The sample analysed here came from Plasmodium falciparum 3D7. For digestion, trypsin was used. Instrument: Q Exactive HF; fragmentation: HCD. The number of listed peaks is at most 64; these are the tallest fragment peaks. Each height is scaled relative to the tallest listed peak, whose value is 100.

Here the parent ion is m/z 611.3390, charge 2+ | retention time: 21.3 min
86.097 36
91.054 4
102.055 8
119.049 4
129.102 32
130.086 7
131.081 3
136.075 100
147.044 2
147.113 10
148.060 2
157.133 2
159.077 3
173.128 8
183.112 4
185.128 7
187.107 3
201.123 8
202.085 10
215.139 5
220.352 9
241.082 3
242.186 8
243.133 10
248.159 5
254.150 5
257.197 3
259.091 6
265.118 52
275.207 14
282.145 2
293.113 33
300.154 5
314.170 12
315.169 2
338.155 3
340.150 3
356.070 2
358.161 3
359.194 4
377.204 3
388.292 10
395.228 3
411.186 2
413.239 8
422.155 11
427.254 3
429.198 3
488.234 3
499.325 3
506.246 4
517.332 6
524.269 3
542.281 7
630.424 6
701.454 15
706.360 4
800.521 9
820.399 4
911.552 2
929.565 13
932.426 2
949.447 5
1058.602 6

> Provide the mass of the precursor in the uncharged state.
M = (m/z − 1.00728) × 2 = 1220.663 Da.

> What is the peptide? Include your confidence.
YEEVALEIKK
Estimated confidence: 99%

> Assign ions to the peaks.
147.113 [y1+]; 275.207 [y2+]; 388.292 [y3+]; 517.332 [y4+]; 701.454 [y6+]; 800.521 [y7+]; 929.565 [y8+]; 1058.602 [y9+]; 293.113 [b2+]; 422.155 [b3+]; 129.102 [y1-H2O+]; 130.086 [y1-NH3+]; 257.197 [y2-H2O+]; 499.325 [y4-H2O+]; 911.552 [y8-H2O+]; 265.118 [a2+]; 157.133 [internal AL-CO]; 185.128 [internal AL]; 215.139 [internal LE-CO]; 241.082 [internal EE-H2O]; 242.186 [internal IK]; 243.133 [internal LE]; 259.091 [internal EE]; 282.145 [internal EVA-H2O]; 300.154 [internal EVA]; 314.170 [internal ALE]; 340.150 [internal EEV-H2O]; 358.161 [internal EEV]; 413.239 [internal EVAL]; 427.254 [internal ALEI]; 429.198 [internal EEVA]; 86.097 [imm(L/I)]; 102.055 [imm(E)]; 136.075 [imm(Y)]

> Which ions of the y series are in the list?
y1, y2, y3, y4, y6, y7, y8 and y9.

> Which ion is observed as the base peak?
For m/z 136.075, the assignment is imm(Y): the immonium ion of tyrosine.